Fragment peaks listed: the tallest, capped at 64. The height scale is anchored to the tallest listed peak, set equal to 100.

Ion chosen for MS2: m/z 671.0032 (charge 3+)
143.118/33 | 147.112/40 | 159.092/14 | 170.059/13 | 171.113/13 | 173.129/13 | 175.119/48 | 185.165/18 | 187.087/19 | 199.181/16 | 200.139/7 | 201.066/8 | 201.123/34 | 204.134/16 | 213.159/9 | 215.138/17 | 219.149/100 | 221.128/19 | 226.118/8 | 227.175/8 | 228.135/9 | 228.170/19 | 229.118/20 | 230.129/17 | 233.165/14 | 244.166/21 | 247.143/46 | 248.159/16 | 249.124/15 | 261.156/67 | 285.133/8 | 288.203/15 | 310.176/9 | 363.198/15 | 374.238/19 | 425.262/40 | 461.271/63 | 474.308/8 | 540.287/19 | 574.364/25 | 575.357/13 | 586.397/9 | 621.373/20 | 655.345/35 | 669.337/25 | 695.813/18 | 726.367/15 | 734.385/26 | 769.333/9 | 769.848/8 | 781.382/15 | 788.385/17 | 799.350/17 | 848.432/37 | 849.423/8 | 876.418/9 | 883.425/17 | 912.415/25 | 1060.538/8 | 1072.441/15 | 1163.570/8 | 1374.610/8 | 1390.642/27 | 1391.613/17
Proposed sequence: FVVKFPSGGDENC[+57.0215]ISIGGK (prob. 0.99)
Mods: carbamidomethylation on C13 | Formula: C89H139N23O28S | Calculated monoisotopic mass: 2009.9881 Da | Mass error: -0.1 ppm | Backbone bonds with an ion: 11 of 18 | Observed mass: 2009.988 Da
Annotation: 147.112 -> y1 | 204.134 -> y2 | 219.149 -> a2 | 228.135 -> internal-IGG | 247.143 -> b2 | 261.156 -> y3 | 374.238 -> y4 | 461.271 -> y5 | 474.308 -> b4 | 574.364 -> y6 | 621.373 -> b5 | 695.813 -> y14++ | 734.385 -> y7 | 848.432 -> y8 | 1163.570 -> b11 | 1390.642 -> y14

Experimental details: The sample derives from Nasonia vitripennis. Protein cleavage by trypsin. The data come from Q Exactive HF.